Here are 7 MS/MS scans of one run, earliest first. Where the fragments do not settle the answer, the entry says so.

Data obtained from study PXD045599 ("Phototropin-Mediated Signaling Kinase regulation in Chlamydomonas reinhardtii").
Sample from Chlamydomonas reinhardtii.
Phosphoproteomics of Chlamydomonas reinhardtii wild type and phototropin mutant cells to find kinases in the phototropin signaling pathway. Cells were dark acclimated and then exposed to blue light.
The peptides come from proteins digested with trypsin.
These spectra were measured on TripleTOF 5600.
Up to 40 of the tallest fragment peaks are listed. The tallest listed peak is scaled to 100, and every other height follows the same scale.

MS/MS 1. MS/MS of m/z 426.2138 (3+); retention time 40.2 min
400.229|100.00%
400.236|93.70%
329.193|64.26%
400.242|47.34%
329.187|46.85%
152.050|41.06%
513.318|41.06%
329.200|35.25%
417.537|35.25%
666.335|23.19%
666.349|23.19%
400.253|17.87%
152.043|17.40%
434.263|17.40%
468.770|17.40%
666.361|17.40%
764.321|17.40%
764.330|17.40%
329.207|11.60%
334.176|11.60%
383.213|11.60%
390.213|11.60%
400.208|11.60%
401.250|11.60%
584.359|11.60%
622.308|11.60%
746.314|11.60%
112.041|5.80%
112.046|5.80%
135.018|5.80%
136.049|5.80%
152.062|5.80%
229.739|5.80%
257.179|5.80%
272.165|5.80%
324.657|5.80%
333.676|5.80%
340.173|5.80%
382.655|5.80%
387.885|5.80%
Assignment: GGS[Phospho]RPGTAIAGPR
Confidence: more likely than not
Also possible: GGSRPGT[Phospho]AIAGPR [less likely]
Fragment annotation, taking the likeliest candidate:
400.229|100.00% [y4]
400.236|93.70% [unknown]
329.193|64.26% [y3]
400.242|47.34% [unknown]
329.187|46.85% [unknown]
152.050|41.06% [unknown]
513.318|41.06% [y5]
329.200|35.25% [unknown]
417.537|35.25% [unknown]
666.335|23.19% [b8-H3PO4]
666.349|23.19% [unknown]
400.253|17.87% [unknown]
152.043|17.40% [unknown]
434.263|17.40% [unknown]
468.770|17.40% [unknown]
666.361|17.40% [unknown]
764.321|17.40% [b8]
764.330|17.40% [unknown]
329.207|11.60% [unknown]
334.176|11.60% [unknown]
383.213|11.60% [unknown]
390.213|11.60% [b9-H3PO4^2+]
400.208|11.60% [unknown]
401.250|11.60% [unknown]
584.359|11.60% [y6]
622.308|11.60% [unknown]
746.314|11.60% [unknown]
112.041|5.80% [unknown]
112.046|5.80% [unknown]
135.018|5.80% [unknown]
136.049|5.80% [unknown]
152.062|5.80% [unknown]
229.739|5.80% [unknown]
257.179|5.80% [unknown]
272.165|5.80% [unknown]
324.657|5.80% [unknown]
333.676|5.80% [b8-H3PO4^2+]
340.173|5.80% [b4-H3PO4]
382.655|5.80% [b8^2+]
387.885|5.80% [unknown]

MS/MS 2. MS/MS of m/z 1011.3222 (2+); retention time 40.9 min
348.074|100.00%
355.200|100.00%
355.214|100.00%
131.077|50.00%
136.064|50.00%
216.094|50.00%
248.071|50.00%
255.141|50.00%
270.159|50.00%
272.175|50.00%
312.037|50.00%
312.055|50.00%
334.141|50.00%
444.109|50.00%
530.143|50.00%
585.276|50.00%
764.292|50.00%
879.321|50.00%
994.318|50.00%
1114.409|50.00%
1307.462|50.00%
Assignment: SAGASY[Phospho]ES[Phospho]DDDDDDM[Oxidation]PR
Confidence: less likely
Also possible: SAGAS[Phospho]YES[Phospho]DDDDDDM[Oxidation]PR [less likely]; SAGAS[Phospho]Y[Phospho]ESDDDDDDM[Oxidation]PR [less likely]; S[Phospho]AGASYES[Phospho]DDDDDDM[Oxidation]PR [less likely]
Fragment annotation, taking the likeliest candidate:
348.074|100.00% [unknown]
355.200|100.00% [unknown]
355.214|100.00% [unknown]
131.077|50.00% [unknown]
136.064|50.00% [unknown]
216.094|50.00% [b3]
248.071|50.00% [unknown]
255.141|50.00% [y2-NH3]
270.159|50.00% [unknown]
272.175|50.00% [y2]
312.037|50.00% [unknown]
312.055|50.00% [unknown]
334.141|50.00% [unknown]
444.109|50.00% [unknown]
530.143|50.00% [unknown]
585.276|50.00% [unknown]
764.292|50.00% [y6]
879.321|50.00% [y7]
994.318|50.00% [unknown]
1114.409|50.00% [unknown]
1307.462|50.00% [unknown]

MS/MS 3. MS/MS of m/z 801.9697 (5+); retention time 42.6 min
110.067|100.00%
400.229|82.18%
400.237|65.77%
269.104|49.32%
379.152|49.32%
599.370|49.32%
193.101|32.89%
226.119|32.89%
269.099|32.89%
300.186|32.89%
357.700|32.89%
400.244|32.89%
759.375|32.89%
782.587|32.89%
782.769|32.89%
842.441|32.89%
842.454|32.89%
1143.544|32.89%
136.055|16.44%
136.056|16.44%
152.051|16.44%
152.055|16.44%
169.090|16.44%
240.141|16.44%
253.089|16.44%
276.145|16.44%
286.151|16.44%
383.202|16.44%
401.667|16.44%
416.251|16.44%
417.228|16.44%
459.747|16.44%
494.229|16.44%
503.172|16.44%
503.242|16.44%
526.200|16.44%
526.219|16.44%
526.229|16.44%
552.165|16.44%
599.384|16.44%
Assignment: HMQEVHGVS[Phospho]IQHDSDDERDKEAPAAGEDGADAKPQR
Confidence: about even
Also possible: HMQEVHGVSIQHDS[Phospho]DDERDKEAPAAGEDGADAKPQR [less likely]
Fragment annotation, taking the likeliest candidate:
110.067|100.00% [unknown]
400.229|82.18% [y3]
400.237|65.77% [unknown]
269.104|49.32% [b2]
379.152|49.32% [b3-H2O]
599.370|49.32% [y5]
193.101|32.89% [unknown]
226.119|32.89% [unknown]
269.099|32.89% [unknown]
300.186|32.89% [y5^2+]
357.700|32.89% [y6^2+]
400.244|32.89% [unknown]
759.375|32.89% [unknown]
782.587|32.89% [unknown]
782.769|32.89% [unknown]
842.441|32.89% [unknown]
842.454|32.89% [y8]
1143.544|32.89% [y11]
136.055|16.44% [unknown]
136.056|16.44% [unknown]
152.051|16.44% [unknown]
152.055|16.44% [unknown]
169.090|16.44% [unknown]
240.141|16.44% [unknown]
253.089|16.44% [unknown]
276.145|16.44% [unknown]
286.151|16.44% [y2-NH3]
383.202|16.44% [y3-NH3]
401.667|16.44% [b7-NH3^2+]
416.251|16.44% [unknown]
417.228|16.44% [unknown]
459.747|16.44% [unknown]
494.229|16.44% [b9-H3PO4^2+]
503.172|16.44% [unknown]
503.242|16.44% [unknown]
526.200|16.44% [b4]
526.219|16.44% [unknown]
526.229|16.44% [unknown]
552.165|16.44% [unknown]
599.384|16.44% [unknown]

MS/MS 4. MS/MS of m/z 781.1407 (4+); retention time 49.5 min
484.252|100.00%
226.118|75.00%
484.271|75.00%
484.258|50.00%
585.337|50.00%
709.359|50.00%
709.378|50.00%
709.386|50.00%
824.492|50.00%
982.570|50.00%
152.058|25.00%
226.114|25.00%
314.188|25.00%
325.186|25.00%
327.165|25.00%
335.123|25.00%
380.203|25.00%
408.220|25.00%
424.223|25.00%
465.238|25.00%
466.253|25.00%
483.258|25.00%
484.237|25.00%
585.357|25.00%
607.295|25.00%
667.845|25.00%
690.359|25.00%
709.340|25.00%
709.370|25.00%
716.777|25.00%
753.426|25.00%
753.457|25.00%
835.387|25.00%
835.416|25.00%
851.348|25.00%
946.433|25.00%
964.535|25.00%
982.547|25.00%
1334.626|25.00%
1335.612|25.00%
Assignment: KGQVATPAAGTPAVGGTPQPGSEEGS[Phospho]PQPPDR
Confidence: highly likely
Backbone bonds with an ion: 7 of 31
Fragment annotation:
484.252|100.00% [y4]
226.118|75.00% [unknown]
484.271|75.00% [unknown]
484.258|50.00% [unknown]
585.337|50.00% [b6]
709.359|50.00% [y6]
709.378|50.00% [unknown]
709.386|50.00% [unknown]
824.492|50.00% [unknown]
982.570|50.00% [unknown]
152.058|25.00% [unknown]
226.114|25.00% [unknown]
314.188|25.00% [b3]
325.186|25.00% [internal PAVG]
327.165|25.00% [internal TPQ]
335.123|25.00% [unknown]
380.203|25.00% [unknown]
408.220|25.00% [unknown]
424.223|25.00% [unknown]
465.238|25.00% [unknown]
466.253|25.00% [unknown]
483.258|25.00% [b11-NH3^2+]
484.237|25.00% [unknown]
585.357|25.00% [unknown]
607.295|25.00% [unknown]
667.845|25.00% [unknown]
690.359|25.00% [unknown]
709.340|25.00% [unknown]
709.370|25.00% [unknown]
716.777|25.00% [y13^2+]
753.426|25.00% [b8]
753.457|25.00% [unknown]
835.387|25.00% [unknown]
835.416|25.00% [y8-H3PO4]
851.348|25.00% [unknown]
946.433|25.00% [unknown]
964.535|25.00% [b11-H2O]
982.547|25.00% [b11]
1334.626|25.00% [unknown]
1335.612|25.00% [unknown]

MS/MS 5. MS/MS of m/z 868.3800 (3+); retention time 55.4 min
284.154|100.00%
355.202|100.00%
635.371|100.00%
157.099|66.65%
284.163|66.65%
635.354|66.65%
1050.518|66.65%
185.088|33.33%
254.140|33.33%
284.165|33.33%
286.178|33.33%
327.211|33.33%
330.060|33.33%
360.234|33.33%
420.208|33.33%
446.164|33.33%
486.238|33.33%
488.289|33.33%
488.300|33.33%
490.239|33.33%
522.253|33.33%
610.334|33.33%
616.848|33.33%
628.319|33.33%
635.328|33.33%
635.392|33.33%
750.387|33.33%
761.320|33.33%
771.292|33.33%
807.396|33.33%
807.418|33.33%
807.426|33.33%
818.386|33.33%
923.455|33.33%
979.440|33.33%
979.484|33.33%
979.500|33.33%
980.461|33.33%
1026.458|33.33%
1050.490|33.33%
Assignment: SPVATTAS[Phospho]LDGDDDGAAGDGDFGAGKR
Confidence: about even
Also possible: SPVATT[Phospho]ASLDGDDDGAAGDGDFGAGKR [less likely]; SPVAT[Phospho]TASLDGDDDGAAGDGDFGAGKR [less likely]
Fragment annotation, taking the likeliest candidate:
284.154|100.00% [unknown]
355.202|100.00% [b4]
635.371|100.00% [unknown]
157.099|66.65% [a2]
284.163|66.65% [b3]
635.354|66.65% [y6]
1050.518|66.65% [unknown]
185.088|33.33% [unknown]
254.140|33.33% [unknown]
284.165|33.33% [unknown]
286.178|33.33% [unknown]
327.211|33.33% [unknown]
330.060|33.33% [unknown]
360.234|33.33% [y3]
420.208|33.33% [unknown]
446.164|33.33% [unknown]
486.238|33.33% [unknown]
488.289|33.33% [y5]
488.300|33.33% [unknown]
490.239|33.33% [y10^2+]
522.253|33.33% [unknown]
610.334|33.33% [unknown]
616.848|33.33% [unknown]
628.319|33.33% [b7]
635.328|33.33% [unknown]
635.392|33.33% [unknown]
750.387|33.33% [y7]
761.320|33.33% [unknown]
771.292|33.33% [unknown]
807.396|33.33% [unknown]
807.418|33.33% [y8]
807.426|33.33% [unknown]
818.386|33.33% [unknown]
923.455|33.33% [unknown]
979.440|33.33% [y10]
979.484|33.33% [unknown]
979.500|33.33% [unknown]
980.461|33.33% [unknown]
1026.458|33.33% [unknown]
1050.490|33.33% [y11]

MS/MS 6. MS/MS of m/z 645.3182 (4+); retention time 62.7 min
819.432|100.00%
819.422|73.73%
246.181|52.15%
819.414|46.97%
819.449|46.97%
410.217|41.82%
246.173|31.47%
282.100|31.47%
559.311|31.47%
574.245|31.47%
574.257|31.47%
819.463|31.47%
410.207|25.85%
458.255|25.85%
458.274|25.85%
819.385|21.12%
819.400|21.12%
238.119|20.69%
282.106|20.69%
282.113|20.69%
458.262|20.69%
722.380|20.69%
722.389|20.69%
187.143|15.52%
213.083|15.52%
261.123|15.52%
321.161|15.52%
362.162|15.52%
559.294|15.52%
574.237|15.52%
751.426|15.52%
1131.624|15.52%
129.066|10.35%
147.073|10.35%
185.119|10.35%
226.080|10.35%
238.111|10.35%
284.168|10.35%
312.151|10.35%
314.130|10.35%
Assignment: SSS[Phospho]PDVSLGKDHIPGTTPYTPDVK
Confidence: less likely
Also possible: SSSPDVSLGKDHIPGTT[Phospho]PYTPDVK [less likely]; S[Phospho]SSPDVSLGKDHIPGTTPYTPDVK [less likely]; SSSPDVS[Phospho]LGKDHIPGTTPYTPDVK [less likely]
Fragment annotation, taking the likeliest candidate:
819.432|100.00% [unknown]
819.422|73.73% [y7]
246.181|52.15% [y2]
819.414|46.97% [unknown]
819.449|46.97% [unknown]
410.217|41.82% [y7^2+]
246.173|31.47% [unknown]
282.100|31.47% [unknown]
559.311|31.47% [y5]
574.245|31.47% [unknown]
574.257|31.47% [unknown]
819.463|31.47% [unknown]
410.207|25.85% [unknown]
458.255|25.85% [unknown]
458.274|25.85% [unknown]
819.385|21.12% [unknown]
819.400|21.12% [unknown]
238.119|20.69% [unknown]
282.106|20.69% [unknown]
282.113|20.69% [unknown]
458.262|20.69% [y4]
722.380|20.69% [y6]
722.389|20.69% [unknown]
187.143|15.52% [unknown]
213.083|15.52% [unknown]
261.123|15.52% [unknown]
321.161|15.52% [unknown]
362.162|15.52% [unknown]
559.294|15.52% [unknown]
574.237|15.52% [unknown]
751.426|15.52% [unknown]
1131.624|15.52% [unknown]
129.066|10.35% [unknown]
147.073|10.35% [unknown]
185.119|10.35% [unknown]
226.080|10.35% [unknown]
238.111|10.35% [unknown]
284.168|10.35% [unknown]
312.151|10.35% [unknown]
314.130|10.35% [unknown]

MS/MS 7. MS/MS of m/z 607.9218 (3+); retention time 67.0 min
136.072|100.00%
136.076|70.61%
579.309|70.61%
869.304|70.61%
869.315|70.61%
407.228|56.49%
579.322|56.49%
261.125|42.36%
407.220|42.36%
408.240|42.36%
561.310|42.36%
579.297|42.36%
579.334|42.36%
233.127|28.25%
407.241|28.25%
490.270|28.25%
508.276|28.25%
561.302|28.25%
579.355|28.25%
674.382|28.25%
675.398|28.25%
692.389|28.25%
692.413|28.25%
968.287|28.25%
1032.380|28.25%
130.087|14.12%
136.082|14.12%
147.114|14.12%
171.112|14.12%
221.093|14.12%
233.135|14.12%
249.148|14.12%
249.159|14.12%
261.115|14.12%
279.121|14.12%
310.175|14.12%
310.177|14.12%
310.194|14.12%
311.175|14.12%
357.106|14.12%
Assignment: YGYGS[Phospho]DDEYIATPYK
Confidence: about even
Also possible: YGYGSDDEY[Phospho]IATPYK [less likely]; YGY[Phospho]GSDDEYIATPYK [less likely]
Fragment annotation, taking the likeliest candidate:
136.072|100.00% [unknown]
136.076|70.61% [Imm-Y]
579.309|70.61% [y5]
869.304|70.61% [b8-H3PO4]
869.315|70.61% [unknown]
407.228|56.49% [y3]
579.322|56.49% [unknown]
261.125|42.36% [unknown]
407.220|42.36% [unknown]
408.240|42.36% [unknown]
561.310|42.36% [unknown]
579.297|42.36% [unknown]
579.334|42.36% [unknown]
233.127|28.25% [unknown]
407.241|28.25% [unknown]
490.270|28.25% [y4-H2O]
508.276|28.25% [y4]
561.302|28.25% [y5-H2O]
579.355|28.25% [unknown]
674.382|28.25% [y6-H2O]
675.398|28.25% [unknown]
692.389|28.25% [y6]
692.413|28.25% [unknown]
968.287|28.25% [unknown]
1032.380|28.25% [unknown]
130.087|14.12% [y1-NH3]
136.082|14.12% [unknown]
147.114|14.12% [y1]
171.112|14.12% [unknown]
221.093|14.12% [b2]
233.135|14.12% [unknown]
249.148|14.12% [unknown]
249.159|14.12% [unknown]
261.115|14.12% [unknown]
279.121|14.12% [unknown]
310.175|14.12% [unknown]
310.177|14.12% [y2]
310.194|14.12% [unknown]
311.175|14.12% [unknown]
357.106|14.12% [unknown]